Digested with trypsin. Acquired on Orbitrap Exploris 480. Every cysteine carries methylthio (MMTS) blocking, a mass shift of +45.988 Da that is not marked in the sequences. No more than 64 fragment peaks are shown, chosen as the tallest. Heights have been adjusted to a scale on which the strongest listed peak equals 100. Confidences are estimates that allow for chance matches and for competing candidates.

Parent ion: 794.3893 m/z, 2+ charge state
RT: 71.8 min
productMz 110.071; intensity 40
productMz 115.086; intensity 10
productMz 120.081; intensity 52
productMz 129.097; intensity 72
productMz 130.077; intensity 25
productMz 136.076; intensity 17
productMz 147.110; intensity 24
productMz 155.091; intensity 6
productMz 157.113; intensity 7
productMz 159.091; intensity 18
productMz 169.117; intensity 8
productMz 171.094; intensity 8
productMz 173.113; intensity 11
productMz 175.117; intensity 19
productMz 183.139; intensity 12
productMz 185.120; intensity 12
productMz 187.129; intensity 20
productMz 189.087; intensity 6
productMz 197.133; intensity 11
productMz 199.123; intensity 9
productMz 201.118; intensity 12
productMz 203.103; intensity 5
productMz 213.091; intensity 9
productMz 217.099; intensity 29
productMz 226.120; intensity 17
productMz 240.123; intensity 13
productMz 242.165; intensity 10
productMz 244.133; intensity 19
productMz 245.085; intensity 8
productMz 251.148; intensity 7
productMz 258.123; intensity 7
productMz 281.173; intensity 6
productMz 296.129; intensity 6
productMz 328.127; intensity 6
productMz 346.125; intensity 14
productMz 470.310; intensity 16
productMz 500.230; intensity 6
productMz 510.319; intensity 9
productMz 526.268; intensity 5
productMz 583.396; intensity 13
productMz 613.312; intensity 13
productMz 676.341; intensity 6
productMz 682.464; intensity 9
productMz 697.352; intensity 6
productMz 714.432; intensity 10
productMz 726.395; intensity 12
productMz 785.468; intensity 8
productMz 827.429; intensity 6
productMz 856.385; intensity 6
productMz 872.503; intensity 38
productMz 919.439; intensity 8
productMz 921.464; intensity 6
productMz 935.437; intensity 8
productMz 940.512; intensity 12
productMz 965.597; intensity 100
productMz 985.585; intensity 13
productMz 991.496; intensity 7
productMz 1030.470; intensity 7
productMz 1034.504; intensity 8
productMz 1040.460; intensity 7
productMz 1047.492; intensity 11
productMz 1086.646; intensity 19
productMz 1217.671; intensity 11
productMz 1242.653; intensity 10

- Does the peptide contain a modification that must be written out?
  None.

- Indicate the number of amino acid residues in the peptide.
  Number of residues: 13.

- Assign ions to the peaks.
  y1+ +R at 175.12; y4+ +PVV at 470.31; y5+ +L at 583.40; y6+ +V at 682.46; y8+ +PW at 965.60; y10+ +CQ at 1242.65; b3+ +TDE at 346.13; y10-NH3++ at 613.31; a2+ at 189.09; Imm-W at 159.09

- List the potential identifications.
  TDECQPWVLPVVR
Posterior probability: 99%

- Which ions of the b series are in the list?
  b3.

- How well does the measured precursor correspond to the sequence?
  The theoretical m/z is 794.3865, which gives an error of +3.5 ppm.